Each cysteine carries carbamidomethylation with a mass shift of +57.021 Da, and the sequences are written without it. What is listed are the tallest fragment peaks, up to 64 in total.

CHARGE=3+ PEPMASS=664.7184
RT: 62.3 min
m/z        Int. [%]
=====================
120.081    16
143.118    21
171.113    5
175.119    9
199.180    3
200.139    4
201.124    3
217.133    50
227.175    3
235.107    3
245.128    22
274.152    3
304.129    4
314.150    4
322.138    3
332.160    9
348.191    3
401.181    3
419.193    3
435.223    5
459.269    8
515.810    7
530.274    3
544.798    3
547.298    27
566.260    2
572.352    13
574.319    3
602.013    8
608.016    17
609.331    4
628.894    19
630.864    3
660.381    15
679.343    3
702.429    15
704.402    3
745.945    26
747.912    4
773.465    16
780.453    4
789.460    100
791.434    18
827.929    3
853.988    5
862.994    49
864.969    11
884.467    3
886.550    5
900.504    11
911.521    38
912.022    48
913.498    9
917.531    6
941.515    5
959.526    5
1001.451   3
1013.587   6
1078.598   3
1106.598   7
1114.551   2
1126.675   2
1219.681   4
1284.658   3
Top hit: GLPFSSFLILPFQRITR (confident, 99%)
Elemental formula: C96H150N24O22; Calculated mass: 1991.1357 Da; Source protein: Ephexin-1 (NGEF, Q8N5V2); Measured neutral mass: 1991.133 Da
Peak annotations: y1+ = 175.119, y7+ = 917.531, y7++ = 459.269, y8++ = 515.810, y9++ = 572.352, y10++ = 628.894, y11++ = 702.429, y12++ = 745.945, y13++ = 789.460, y14++ = 862.994, y15++ = 911.521, y15+++ = 608.016, b2+ = 171.113, y7-NH3+ = 900.504, y8-NH3+ = 1013.587, y9-NH3+ = 1126.675, y13-H2O++ = 780.453, y14-H2O++ = 853.988, a2+ = 143.118, internal LI-CO = 199.180, internal PF-CO = 217.133, internal LI = 227.175, internal FS = 235.107, internal PF = 245.128, internal FSS-H2O = 304.129, internal PFS-H2O = 314.150, internal FSS = 322.138, internal PFS = 332.160, internal SFL = 348.191, internal PFSS = 419.193, internal SSFL = 435.223, internal PFSSF = 566.260, internal PFSSFL = 679.343, F immonium = 120.081, y15++ iso1 = 912.022

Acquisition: In terms of species, the sample is from Homo sapiens. Proteins were proteolysed with trypsin. How were the ions fragmented? By HCD.